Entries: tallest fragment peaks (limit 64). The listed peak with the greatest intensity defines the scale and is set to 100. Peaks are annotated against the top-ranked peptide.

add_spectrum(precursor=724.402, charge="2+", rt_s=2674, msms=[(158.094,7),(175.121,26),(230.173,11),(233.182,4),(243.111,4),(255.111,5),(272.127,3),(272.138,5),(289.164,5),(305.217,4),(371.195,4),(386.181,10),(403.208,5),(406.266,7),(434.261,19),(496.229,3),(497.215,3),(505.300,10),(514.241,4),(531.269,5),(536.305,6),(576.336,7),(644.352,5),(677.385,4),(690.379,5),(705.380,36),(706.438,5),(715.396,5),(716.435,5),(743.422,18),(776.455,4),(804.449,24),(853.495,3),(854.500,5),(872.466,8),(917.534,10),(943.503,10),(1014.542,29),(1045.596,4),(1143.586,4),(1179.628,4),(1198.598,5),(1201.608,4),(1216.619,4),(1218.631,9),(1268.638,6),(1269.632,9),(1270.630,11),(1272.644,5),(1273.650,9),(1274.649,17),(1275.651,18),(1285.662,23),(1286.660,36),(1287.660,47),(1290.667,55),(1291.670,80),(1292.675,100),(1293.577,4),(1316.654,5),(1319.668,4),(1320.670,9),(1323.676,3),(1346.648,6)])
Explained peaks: y(1) at 175.121, y(2) at 289.164, y(3) at 403.208, y(4) at 531.269, y(5) at 644.352, y(6) at 743.422, y(7) at 872.466, y(8) at 943.503, y(9) at 1014.542, b(1) at 434.261, b(2) at 505.300, b(3) at 576.336, b(4) at 705.380, b(5) at 804.449, b(6) at 917.534, b(7) at 1045.596, y(1)-NH3 at 158.094, y(2)-NH3 at 272.138, y(3)-NH3 at 386.181, y(4)-NH3 at 514.241, a(1) at 406.266, a(4) at 677.385, a(5) at 776.455, prec-H2O²⁺ at 715.396, int(AAE) at 272.127, int(AAEV) at 371.195, cleaved tag at 305.217
Possible sequences:
1. [TMTpro]-EAAEVLQNNR	0.99
Modifications: a TMTpro tag on the N-terminus | Monoisotopic mass: 1446.7751 Da | Cleavages seen: 9 of 9 | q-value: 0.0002 | Protein match: NEDD8-conjugating enzyme Ubc12 (Ube2m, P61082) | Residues: 148-157 | Species: Mus musculus | Order not shown by the fragments: none

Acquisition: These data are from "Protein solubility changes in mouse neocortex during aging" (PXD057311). Species of origin: Mus musculus. The study examines how protein solubility changes in mouse neocortex during aging, profiling the insoluble proteome (insolubilome) as a readout of proteostasis. Neocortex tissue fractions from mice of different ages were labelled with 18-plex TMT, pooled and fractionated, so every run contains all conditions. The sample: run type: fraction series; material: neocortex; fraction: basic pH fraction 42. The digesting enzyme was trypsin. Data were collected with HCD fragmentation on Orbitrap Exploris 480.